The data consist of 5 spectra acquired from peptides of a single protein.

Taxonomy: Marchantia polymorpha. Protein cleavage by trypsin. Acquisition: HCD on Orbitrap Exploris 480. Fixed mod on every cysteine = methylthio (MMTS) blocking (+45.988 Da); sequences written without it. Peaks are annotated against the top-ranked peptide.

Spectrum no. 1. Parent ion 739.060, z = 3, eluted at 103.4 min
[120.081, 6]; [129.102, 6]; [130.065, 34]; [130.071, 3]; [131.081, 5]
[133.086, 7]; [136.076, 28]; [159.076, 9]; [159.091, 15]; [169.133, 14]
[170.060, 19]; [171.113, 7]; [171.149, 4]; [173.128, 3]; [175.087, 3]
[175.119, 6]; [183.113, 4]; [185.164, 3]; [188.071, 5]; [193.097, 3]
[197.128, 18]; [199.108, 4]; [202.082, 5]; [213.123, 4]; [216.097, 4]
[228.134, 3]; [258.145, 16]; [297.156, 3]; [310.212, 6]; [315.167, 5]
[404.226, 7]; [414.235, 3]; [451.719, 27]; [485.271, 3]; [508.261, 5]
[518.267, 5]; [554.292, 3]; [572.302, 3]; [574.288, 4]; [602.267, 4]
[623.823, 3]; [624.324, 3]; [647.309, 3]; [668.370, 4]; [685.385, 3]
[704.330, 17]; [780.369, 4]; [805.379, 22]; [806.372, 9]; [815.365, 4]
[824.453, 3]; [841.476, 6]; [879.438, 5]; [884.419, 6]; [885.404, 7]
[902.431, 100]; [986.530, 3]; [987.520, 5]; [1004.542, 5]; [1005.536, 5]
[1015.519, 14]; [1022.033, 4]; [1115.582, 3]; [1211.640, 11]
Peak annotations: a2 131.08, Y immonium 136.08, b2 159.08, internal PV-CO 169.13, internal AV 171.11, y1 175.12, internal PV 197.13, internal PT 199.11, internal NS 202.08, internal LN 228.13, b3 258.15, internal LNS-H2O 297.16, internal PVL 310.21, internal LNS 315.17, y4 404.23, internal VLNS 414.24, y9^2+ 451.72, b5 485.27, y10^2+ 508.26, y5 518.27, b6-H2O 554.29, b6 572.30, y6 647.31, b7 685.39, y7 704.33, y8 805.38, b9-NH3 824.45, b9 841.48, y9-H2O 884.42, y9-NH3 885.40, y9 902.43, b10-H2O 986.53, b10-NH3 987.52, b10 1004.54, y10 1015.52, y12 1211.64
Suggested sequence: SAVLNSLVGYPVLPTGENGATR
Reliability: 0.99

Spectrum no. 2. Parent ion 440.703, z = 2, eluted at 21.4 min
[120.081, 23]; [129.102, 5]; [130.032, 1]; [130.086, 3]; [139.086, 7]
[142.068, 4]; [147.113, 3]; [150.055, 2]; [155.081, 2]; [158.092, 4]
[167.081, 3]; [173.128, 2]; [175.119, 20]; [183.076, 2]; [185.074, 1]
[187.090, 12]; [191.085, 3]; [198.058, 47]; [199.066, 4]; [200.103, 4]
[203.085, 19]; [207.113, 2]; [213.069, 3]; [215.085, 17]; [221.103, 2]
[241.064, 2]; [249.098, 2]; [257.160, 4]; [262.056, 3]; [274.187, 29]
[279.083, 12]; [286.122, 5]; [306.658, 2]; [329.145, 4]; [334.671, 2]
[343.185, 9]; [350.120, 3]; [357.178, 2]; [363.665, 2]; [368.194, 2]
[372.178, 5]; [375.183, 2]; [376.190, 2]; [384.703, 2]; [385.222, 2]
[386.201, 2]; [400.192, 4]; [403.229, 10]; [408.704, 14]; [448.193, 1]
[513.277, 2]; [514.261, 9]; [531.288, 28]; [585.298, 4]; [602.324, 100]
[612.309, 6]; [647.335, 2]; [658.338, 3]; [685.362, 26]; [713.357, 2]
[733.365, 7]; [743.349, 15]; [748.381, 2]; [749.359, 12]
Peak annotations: y1-NH3 158.09, y1 175.12, internal AQ 200.10, b2-CH4SO 215.09, y2-NH3 257.16, y2 274.19, b2 279.08, b3-CH4SO 286.12, internal AQE 329.15, y6-CH4SO^2+ 343.19, b3 350.12, internal QEV 357.18, y6^2+ 375.18, y3-H2O 385.22, y3-NH3 386.20, y3 403.23, precursor-CH4SO^2+ 408.70, y4-H2O 513.28, y4-NH3 514.26, y4 531.29, y5-NH3 585.30, y5 602.32, y6-CH4SO 685.36, y6 749.36
Suggested sequence: MM[+15.9949]AQEVR
Reliability: 0.90
Alternative assignments: M[+15.9949]MAQEVR, probability 0.10
The site of the modification is ambiguous.

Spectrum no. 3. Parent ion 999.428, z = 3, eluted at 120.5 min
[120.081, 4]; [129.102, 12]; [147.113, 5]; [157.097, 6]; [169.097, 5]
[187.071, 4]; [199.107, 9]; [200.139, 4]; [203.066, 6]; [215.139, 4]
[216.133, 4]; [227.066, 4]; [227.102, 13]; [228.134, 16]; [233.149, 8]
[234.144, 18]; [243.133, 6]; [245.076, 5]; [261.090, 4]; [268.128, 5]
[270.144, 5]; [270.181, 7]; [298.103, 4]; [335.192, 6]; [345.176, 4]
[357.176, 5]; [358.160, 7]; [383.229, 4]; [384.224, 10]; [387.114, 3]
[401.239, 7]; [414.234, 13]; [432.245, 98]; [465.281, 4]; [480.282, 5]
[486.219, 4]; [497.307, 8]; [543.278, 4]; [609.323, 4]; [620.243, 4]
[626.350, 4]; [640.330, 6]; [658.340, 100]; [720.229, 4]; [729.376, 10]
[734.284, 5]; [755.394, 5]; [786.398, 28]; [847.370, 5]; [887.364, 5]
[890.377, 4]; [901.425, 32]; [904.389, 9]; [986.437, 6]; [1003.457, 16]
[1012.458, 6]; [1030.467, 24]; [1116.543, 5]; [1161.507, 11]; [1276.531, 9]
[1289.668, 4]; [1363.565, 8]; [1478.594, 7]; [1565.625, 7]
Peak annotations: a2 129.10, y1 147.11, b2 157.10, internal AP 169.10, internal DA 187.07, internal PT 199.11, internal IN-CO 200.14, internal SD 203.07, internal LE-CO 215.14, y2-H2O 216.13, internal ED-H2O 227.07, internal PE 227.10, internal IN 228.13, y2 234.14, internal LE 243.13, internal ED 245.08, internal ME 261.09, b3 270.18, y3 335.19, internal NLE 357.18, internal IED 358.16, b4 384.22, y4-H2O 414.23, y4 432.25, b5-NH3 480.28, internal NLEE 486.22, b5 497.31, y5-H2O 543.28, b6-NH3 609.32, b6 626.35, y6-H2O 640.33, y6 658.34, y7 729.38, b7 755.39, y8 786.40, b8-NH3 887.36, y9 901.43, b8 904.39, b9-NH3 986.44, b9 1003.46, y10-H2O 1012.46, y10 1030.47, b10 1116.54, y11 1161.51, y12 1276.53, y13 1363.57, y14 1478.59, y15 1565.63
Suggested sequence: GVINLEECVIEDASDSDMEDGAPEPTSK
Reliability: 0.99

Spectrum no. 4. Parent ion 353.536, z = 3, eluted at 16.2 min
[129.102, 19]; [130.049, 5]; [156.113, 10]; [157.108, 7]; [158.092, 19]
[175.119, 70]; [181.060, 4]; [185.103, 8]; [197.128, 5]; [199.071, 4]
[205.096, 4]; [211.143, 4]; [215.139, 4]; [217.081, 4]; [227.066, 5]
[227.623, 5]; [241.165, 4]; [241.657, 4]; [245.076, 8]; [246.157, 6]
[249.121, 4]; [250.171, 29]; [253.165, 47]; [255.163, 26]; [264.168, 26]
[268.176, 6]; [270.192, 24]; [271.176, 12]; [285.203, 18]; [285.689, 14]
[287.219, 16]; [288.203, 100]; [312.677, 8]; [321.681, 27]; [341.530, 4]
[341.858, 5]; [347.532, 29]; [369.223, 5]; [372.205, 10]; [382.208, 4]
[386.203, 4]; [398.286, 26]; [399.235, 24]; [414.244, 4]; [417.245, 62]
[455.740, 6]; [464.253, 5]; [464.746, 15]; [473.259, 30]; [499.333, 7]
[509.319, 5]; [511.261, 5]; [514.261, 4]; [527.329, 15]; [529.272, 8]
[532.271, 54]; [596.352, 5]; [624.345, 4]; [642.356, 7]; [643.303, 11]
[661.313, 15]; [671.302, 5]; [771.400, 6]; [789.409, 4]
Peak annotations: y1-H2O 157.11, y1-NH3 158.09, y1 175.12, internal ED-CO 217.08, internal ED-H2O 227.07, internal ED 245.08, b2-NH3 253.17, b4-H2O^2+ 255.16, b4^2+ 264.17, b2 270.19, y2-NH3 271.18, internal RK 285.20, y2 288.20, b5-H2O^2+ 312.68, b5^2+ 321.68, precursor-H2O^3+ 347.53, b6^2+ 386.20, b3 398.29, y3-H2O 399.24, internal RKE 414.24, y3 417.25, y7-H2O^2+ 464.25, y7-NH3^2+ 464.75, y7^2+ 473.26, a4 499.33, b4-H2O 509.32, y4-H2O 514.26, b4 527.33, internal RKED 529.27, y4 532.27, b5-H2O 624.35, b5 642.36, y5-H2O 643.30, y5 661.31, b6 771.40, y6 789.41
Suggested sequence: LRKEDELR
Reliability: 0.99

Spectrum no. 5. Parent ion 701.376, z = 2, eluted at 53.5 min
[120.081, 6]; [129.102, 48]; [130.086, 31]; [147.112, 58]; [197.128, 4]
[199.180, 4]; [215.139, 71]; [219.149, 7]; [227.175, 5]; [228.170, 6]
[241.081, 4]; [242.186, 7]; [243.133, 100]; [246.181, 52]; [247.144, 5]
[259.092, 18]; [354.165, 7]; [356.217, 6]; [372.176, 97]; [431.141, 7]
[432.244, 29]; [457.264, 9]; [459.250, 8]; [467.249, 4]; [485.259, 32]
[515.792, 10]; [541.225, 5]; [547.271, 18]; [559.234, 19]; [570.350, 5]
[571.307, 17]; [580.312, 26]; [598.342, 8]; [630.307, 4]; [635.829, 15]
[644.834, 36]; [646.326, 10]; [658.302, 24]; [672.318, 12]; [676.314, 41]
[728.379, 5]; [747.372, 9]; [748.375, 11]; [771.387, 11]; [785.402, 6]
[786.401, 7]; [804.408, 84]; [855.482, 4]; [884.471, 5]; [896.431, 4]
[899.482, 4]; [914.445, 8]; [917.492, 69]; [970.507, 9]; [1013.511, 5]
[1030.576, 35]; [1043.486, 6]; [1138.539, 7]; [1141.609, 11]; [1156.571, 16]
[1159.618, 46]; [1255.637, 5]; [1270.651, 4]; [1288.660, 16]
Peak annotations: y1-H2O 129.10, y1-NH3 130.09, y1 147.11, internal LL-CO 199.18, a2 215.14, internal LL 227.18, y2-H2O 228.17, internal EE-H2O 241.08, internal LK 242.19, b2 243.13, y2 246.18, internal EE 259.09, b3-H2O 354.17, internal ELL 356.22, b3 372.18, internal EDGE 431.14, y4 432.24, a4 457.26, y8^2+ 459.25, b4-H2O 467.25, b4 485.26, y9^2+ 515.79, y5 547.27, a5 570.35, y10-H2O^2+ 571.31, y10^2+ 580.31, b5 598.34, y11-H2O^2+ 635.83, y11^2+ 644.83, y6-H2O 658.30, y6 676.31, y7-H2O 786.40, y7 804.41, b7 855.48, y8-H2O 899.48, y8 917.49, b8 970.51, y9 1030.58, y10-H2O 1141.61, b10 1156.57, y10 1159.62, b11 1255.64, y11-H2O 1270.65, y11 1288.66
Suggested sequence: IEELLKEDGEVK
Reliability: 0.99

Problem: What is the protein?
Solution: dynamin GTPase (AXG93_1838s1110, A0A176WGT2).

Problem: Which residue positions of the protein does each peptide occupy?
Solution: SAVLNSLVGYPVLPTGENGATR (49-70), LRKEDELR (508-515), GVINLEECVIEDASDSDMEDGAPEPTSK (619-646), MMAQEVR (768-774), IEELLKEDGEVK (820-831).

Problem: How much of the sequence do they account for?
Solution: Together they cover 77 out of 955 residues (8%).